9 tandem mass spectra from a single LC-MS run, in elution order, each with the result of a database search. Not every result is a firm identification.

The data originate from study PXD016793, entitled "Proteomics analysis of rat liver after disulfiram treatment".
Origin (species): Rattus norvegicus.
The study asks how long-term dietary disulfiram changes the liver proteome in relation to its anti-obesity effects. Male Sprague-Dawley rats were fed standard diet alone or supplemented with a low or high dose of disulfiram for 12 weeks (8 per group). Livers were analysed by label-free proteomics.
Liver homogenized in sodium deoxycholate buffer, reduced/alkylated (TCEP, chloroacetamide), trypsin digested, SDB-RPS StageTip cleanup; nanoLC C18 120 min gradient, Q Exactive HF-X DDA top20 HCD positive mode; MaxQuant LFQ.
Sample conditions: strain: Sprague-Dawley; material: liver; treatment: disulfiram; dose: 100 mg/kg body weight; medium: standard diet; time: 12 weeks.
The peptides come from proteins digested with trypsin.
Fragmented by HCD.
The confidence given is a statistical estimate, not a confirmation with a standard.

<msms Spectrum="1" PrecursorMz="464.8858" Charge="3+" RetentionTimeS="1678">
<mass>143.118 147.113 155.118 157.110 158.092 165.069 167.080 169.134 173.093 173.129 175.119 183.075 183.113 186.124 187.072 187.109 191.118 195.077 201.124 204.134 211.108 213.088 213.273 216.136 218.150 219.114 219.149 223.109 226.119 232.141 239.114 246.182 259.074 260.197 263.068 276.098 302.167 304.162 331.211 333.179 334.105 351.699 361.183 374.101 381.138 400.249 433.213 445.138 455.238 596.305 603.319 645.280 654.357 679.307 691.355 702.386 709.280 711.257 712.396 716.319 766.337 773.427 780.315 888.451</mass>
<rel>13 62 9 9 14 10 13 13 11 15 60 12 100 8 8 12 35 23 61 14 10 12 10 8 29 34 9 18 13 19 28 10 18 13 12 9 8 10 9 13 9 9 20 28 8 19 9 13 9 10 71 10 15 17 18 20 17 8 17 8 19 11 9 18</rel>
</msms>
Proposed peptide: EVEM(ox)DAVGK(cam)EGR, probability 75%
Ion assignments: 157.110 is y1-H2O | 158.092 is y1-NH3 | 175.119 is y1 | 201.124 is a2 | 211.108 is b2-H2O | 232.141 is y2 | 302.167 is y5++ | 334.105 is internal-M(ox)DA | 351.699 is y6++ | 361.183 is y3 | 603.319 is y5 | 702.386 is y6 | 773.427 is y7 | 888.451 is y8

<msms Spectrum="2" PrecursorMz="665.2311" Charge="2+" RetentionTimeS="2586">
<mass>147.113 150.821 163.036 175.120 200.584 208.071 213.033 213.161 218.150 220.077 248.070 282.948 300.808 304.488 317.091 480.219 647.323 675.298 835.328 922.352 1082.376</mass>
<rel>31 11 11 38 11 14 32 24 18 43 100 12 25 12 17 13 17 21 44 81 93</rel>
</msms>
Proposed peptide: unidentified

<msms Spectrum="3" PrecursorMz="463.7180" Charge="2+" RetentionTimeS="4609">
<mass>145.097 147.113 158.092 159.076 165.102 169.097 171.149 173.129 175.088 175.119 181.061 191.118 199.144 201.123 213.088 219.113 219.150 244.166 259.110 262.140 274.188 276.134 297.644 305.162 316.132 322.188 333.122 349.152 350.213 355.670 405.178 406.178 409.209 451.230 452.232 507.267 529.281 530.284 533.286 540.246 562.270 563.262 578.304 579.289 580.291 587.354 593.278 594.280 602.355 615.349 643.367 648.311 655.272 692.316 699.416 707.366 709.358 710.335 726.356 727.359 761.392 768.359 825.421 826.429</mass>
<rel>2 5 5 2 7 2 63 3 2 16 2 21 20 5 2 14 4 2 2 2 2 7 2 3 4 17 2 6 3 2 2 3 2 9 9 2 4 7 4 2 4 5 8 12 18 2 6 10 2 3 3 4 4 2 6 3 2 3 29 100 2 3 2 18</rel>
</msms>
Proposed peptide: ASLDMFN(deam)K, probability 90%
Error: -0.1 ppm; Bonds covered: 6 of 7; Taxon: Rattus norvegicus
Ion assignments: 147.113 is y1 | 159.076 is b2 | 244.166 is a3 | 262.140 is y2 | 409.209 is y3 | 540.246 is y4 | 655.272 is y5 | 768.359 is y6

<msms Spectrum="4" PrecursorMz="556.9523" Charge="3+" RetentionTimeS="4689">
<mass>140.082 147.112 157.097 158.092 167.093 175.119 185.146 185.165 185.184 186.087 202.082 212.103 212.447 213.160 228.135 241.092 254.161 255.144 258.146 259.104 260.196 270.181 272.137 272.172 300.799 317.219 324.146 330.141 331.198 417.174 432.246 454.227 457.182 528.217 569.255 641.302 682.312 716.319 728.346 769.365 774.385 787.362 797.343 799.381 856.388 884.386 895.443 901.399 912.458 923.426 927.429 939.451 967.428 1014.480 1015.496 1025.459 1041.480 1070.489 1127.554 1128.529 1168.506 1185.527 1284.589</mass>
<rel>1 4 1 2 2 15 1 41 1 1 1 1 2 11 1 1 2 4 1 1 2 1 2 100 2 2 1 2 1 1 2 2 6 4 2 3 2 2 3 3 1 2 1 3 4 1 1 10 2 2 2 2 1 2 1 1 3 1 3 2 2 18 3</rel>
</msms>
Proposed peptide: IVGSNASQLAH(cam)FDPR, probability 70%
Ion assignments: 157.097 is internal-VG | 158.092 is y1-NH3 | 175.119 is y1 | 185.165 is a2 | 186.087 is internal-NA | 202.082 is internal-SN | 213.160 is b2 | 241.092 is internal-GSN-H2O | 254.161 is y2-H2O | 255.144 is y2-NH3 | 259.104 is internal-GSN | 270.181 is b3 | 272.172 is y2 | 330.141 is internal-GSNA | 454.227 is b5-NH3 | 457.182 is internal-H(cam)FD | 528.217 is internal-AH(cam)FD | 728.346 is y5 | 799.381 is y6 | 895.443 is y7-NH3 | 912.458 is y7 | 1127.554 is y9

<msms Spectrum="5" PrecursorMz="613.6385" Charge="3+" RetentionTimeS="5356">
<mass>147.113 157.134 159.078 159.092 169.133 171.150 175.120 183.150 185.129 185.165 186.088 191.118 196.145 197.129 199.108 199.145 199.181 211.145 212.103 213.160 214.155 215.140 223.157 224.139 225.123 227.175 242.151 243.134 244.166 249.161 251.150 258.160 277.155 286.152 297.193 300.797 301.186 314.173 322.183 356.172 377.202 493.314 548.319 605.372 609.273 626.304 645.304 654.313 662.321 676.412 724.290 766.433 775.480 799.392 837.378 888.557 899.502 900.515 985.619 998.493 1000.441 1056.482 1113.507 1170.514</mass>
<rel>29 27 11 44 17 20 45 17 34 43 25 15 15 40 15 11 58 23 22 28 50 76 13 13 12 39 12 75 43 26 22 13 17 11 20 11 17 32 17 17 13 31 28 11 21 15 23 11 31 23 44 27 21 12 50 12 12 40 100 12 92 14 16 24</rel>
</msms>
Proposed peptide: LEALELNEC(cam)IDH(cam)TPK, probability 70%
Ion assignments: 147.113 is y1 | 215.140 is a2 | 225.123 is b2-H2O | 243.134 is b2 | 244.166 is y2 | 314.173 is b3 | 654.313 is y5 | 1056.482 is y8 | 1170.514 is y9

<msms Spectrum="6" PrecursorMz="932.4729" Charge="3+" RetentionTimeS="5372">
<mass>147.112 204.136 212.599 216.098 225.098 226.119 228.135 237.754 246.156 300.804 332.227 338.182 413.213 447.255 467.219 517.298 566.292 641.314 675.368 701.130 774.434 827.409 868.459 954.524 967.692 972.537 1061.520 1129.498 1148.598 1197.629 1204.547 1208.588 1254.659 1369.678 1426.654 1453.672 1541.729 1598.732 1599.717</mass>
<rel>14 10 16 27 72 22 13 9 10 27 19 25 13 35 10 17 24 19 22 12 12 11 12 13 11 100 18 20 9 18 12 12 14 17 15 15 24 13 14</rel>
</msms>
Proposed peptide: SHIEVIHGYATFADGPQPTVEVN(deam)GKK, probability 98%
Error: +1.5 ppm; Bonds covered: 14 of 25; Taxon: Rattus norvegicus
Ion assignments: 147.112 is y1 | 225.098 is b2 | 226.119 is internal-PQ | 332.227 is y3 | 338.182 is b3 | 447.255 is y4 | 467.219 is b4 | 566.292 is b5 | 641.314 is internal-PTVEVN(deam) | 675.368 is y6 | 774.434 is y7 | 954.524 is y9-H2O | 972.537 is y9 | 1197.629 is y11 | 1208.588 is b11 | 1254.659 is y12 | 1369.678 is y13 | 1541.729 is b14 | 1598.732 is b15

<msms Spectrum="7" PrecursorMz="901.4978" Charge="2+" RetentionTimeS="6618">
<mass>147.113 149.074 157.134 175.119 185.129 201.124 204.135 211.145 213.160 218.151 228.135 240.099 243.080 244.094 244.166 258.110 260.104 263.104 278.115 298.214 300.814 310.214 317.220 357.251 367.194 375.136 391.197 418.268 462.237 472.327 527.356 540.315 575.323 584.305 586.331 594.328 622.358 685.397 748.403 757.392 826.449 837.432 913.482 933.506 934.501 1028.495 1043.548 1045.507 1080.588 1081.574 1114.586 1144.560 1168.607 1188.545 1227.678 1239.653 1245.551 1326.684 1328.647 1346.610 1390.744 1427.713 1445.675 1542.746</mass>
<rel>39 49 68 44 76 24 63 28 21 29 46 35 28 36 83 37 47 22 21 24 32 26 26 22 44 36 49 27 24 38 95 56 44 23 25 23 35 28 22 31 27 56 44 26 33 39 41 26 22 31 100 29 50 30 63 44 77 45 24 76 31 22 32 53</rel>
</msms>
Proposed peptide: AILNYIATK(cam)YNLYGK, probability 75%
Ion assignments: 147.113 is y1 | 157.134 is a2 | 185.129 is b2 | 204.135 is y2 | 298.214 is b3 | 367.194 is y3 | 391.197 is internal-LNY | 462.237 is internal-NYIA | 575.323 is b5 | 594.328 is y5 | 757.392 is y6 | 1043.548 is y8 | 1114.586 is y9 | 1227.678 is y10 | 1390.744 is y11

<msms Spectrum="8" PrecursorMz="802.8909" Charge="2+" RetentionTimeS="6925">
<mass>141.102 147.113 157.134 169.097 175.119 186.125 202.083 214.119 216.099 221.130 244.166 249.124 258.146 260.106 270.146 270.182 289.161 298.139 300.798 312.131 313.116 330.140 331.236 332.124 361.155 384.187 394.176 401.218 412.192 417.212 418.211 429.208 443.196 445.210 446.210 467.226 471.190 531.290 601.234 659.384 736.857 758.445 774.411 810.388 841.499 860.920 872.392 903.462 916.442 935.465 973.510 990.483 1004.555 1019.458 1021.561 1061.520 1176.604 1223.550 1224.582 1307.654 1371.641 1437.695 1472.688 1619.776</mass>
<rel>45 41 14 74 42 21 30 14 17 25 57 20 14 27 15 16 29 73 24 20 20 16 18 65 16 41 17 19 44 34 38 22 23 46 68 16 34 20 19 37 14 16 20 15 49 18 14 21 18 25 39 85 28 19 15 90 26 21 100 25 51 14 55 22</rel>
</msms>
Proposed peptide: PAEMGDYPWQVAIK, probability 99%
Error: -2.0 ppm; Bonds covered: 7 of 13; Taxon: Rattus norvegicus
Ion assignments: 141.102 is a2 | 147.113 is y1 | 169.097 is b2 | 270.146 is a3 | 298.139 is b3 | 331.236 is y3 | 601.234 is b6 | 841.499 is y7 | 1004.555 is y8 | 1176.604 is y10 | 1307.654 is y11

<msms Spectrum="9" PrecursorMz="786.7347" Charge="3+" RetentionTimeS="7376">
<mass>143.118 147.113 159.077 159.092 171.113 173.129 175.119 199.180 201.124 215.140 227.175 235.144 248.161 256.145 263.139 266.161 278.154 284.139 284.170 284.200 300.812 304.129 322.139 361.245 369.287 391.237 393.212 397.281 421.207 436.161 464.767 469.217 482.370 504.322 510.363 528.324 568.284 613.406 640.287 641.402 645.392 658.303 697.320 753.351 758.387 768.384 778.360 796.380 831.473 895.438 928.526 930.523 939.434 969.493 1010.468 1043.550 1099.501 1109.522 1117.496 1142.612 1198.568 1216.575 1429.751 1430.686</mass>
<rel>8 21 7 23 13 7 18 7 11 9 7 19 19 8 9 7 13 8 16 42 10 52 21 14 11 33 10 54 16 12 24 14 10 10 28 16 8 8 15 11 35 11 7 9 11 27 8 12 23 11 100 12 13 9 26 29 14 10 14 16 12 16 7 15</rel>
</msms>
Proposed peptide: ASYVAWGH(cam)STVVDPWGQVLTK, probability 70%
Ion assignments: 143.118 is internal-VA-CO | 147.113 is y1 | 159.077 is b2 | 159.092 is immonium W | 171.113 is internal-VA | 173.129 is internal-TV-CO | 201.124 is internal-TV | 215.140 is internal-LT | 235.144 is internal-YV-CO | 248.161 is y2 | 256.145 is internal-PW-CO | 263.139 is internal-YV | 284.139 is internal-PW | 304.129 is b3-H2O | 322.139 is b3 | 361.245 is y3 | 393.212 is a4 | 421.207 is b4 | 464.767 is y8++ | 469.217 is internal-PWGQ | 568.284 is internal-PWGQV | 645.392 is y6 | 831.473 is y7 | 928.526 is y8 | 969.493 is y17++ | 1043.550 is y9 | 1099.501 is b10-H2O | 1117.496 is b10 | 1142.612 is y10 | 1198.568 is b11-H2O | 1216.575 is b11